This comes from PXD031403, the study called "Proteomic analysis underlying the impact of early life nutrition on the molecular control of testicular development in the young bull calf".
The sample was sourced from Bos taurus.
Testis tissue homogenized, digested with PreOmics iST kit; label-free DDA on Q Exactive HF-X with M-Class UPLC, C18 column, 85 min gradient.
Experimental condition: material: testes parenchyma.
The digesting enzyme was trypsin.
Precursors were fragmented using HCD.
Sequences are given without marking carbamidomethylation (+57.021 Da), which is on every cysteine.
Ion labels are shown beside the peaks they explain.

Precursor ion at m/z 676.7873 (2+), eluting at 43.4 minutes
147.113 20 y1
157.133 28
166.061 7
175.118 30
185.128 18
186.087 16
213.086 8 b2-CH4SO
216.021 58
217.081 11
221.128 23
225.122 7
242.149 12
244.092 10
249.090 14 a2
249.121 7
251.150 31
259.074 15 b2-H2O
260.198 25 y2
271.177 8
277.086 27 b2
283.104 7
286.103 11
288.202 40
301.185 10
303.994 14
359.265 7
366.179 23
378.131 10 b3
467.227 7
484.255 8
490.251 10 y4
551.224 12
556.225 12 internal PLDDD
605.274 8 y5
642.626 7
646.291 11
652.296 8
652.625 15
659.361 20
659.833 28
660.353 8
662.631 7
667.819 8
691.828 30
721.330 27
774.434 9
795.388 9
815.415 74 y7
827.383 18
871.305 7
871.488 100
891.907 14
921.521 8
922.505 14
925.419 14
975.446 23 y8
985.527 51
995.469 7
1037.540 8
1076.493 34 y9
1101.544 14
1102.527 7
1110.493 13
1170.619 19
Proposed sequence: M[Oxidation]ETCPLDDDLK [very strong, 99%]
Modifications: oxidation on M1; Molecular formula: C54H89N13O23S2; Theoretical neutral mass: 1351.5636 Da; Explained intensity: 24%; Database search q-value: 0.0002; From protein: Utrophin (UTRN, A0AAA9TJR2); Stretches of unproven order: M1-E2, P5-L6